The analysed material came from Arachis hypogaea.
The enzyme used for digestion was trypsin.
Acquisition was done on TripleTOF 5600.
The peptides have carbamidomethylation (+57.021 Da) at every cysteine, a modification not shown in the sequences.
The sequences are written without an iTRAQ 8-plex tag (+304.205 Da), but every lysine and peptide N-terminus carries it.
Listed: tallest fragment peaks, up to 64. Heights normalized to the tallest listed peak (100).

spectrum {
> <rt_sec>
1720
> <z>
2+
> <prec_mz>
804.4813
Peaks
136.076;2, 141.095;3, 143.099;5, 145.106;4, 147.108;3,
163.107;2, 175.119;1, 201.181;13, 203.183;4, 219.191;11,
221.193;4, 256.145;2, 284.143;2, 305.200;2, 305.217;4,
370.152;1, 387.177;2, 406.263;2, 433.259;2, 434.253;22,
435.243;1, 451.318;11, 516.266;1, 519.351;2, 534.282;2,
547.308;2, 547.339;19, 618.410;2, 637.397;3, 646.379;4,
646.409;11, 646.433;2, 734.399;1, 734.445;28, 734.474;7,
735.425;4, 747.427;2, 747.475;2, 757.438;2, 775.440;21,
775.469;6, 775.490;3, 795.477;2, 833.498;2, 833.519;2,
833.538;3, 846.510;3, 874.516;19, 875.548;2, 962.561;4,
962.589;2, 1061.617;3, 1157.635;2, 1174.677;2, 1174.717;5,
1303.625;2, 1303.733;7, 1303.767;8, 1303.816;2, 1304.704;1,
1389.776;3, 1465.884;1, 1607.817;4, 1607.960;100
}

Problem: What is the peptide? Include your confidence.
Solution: {"ELVEVPWK": "99%"}

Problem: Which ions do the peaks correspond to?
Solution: a1 = 406.263, b1 = 434.253, y1 = 451.318, a2 = 519.351, b2 = 547.339, a3 = 618.410, y2 = 637.397, b3 = 646.409, y3 = 734.445, b4-H2O = 757.438, b4 = 775.440, precursor-H2O 2+ = 795.477, y4 = 833.519, b5 = 874.516, y5 = 962.561, y6 = 1061.617, b7 = 1157.635, y7 = 1174.717, precursor = 1607.960

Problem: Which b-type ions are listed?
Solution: b1, b2, b3, b4, b5 and b7.

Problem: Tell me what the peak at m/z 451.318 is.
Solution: The peak at m/z 451.318 comes from y1, that is, the last residue (K), charge 1+.

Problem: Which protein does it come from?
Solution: AMP-dependent synthetase/ligase domain-containing protein (Ahy_A09g045562, A0A445BMM9), residues 78 to 85 (other genes whose proteins hold it: 1).

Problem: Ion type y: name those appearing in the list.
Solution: y1, y2, y3, y4, y5, y6 and y7.